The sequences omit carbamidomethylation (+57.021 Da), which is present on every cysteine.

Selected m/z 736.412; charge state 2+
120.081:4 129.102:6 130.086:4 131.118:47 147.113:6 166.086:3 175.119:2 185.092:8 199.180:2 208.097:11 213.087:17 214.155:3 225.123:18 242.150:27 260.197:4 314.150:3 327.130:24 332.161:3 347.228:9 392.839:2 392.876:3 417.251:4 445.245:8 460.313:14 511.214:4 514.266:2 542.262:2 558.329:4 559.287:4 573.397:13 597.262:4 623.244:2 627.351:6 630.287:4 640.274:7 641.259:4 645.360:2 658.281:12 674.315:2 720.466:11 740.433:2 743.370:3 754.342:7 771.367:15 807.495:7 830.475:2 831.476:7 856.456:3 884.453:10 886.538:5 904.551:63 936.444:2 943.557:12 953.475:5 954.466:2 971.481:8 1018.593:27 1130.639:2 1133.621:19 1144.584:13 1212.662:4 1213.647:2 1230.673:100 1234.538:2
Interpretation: IQPDNPSFILSLK (0.99)
Modified residues: none
Formula: C68H110N16O20
Calculated mass: 1470.8082 Da
Bond coverage: 11 of 12
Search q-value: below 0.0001
Protein's organism: Schistosoma mansoni
Measured neutral mass: 1470.809 Da
Residues whose order the peaks leave open: I1-Q2
Fragment assignments:
120.081 4 F immonium
129.102 6 y1-H2O
130.086 4 y1-NH3
131.118 47 none
147.113 6 y1
166.086 3 none
175.119 2 none
185.092 8 internal PS
199.180 2 none
208.097 11 none
213.087 17 internal PD
214.155 3 a2
225.123 18 b2-NH3
242.150 27 b2
260.197 4 y2
314.150 3 internal PSF-H2O
327.130 24 internal PDN
332.161 3 internal PSF
347.228 9 y3
392.839 2 none
392.876 3 none
417.251 4 none
445.245 8 internal PSFI
460.313 14 y4
511.214 4 internal PDNPS
514.266 2 none
542.262 2 none
558.329 4 internal PSFIL
559.287 4 none
573.397 13 y5
597.262 4 none
623.244 2 none
627.351 6 none
630.287 4 none
640.274 7 none
641.259 4 none
645.360 2 internal PSFILS
658.281 12 internal PDNPSF
674.315 2 none
720.466 11 y6
740.433 2 none
743.370 3 none
754.342 7 none
771.367 15 none
807.495 7 y7
830.475 2 none
831.476 7 none
856.456 3 none
884.453 10 none
886.538 5 y8-H2O
904.551 63 y8
936.444 2 none
943.557 12 none
953.475 5 none
954.466 2 none
971.481 8 none
1018.593 27 y9
1130.639 2 none
1133.621 19 y10
1144.584 13 none
1212.662 4 y11-H2O
1213.647 2 y11-NH3
1230.673 100 y11
1234.538 2 none

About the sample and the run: organism=Schistosoma mansoni. Conditions of this sample: material: esophageal fragment; time: adult, 45 days after mouse infection. The digest was prepared with trypsin.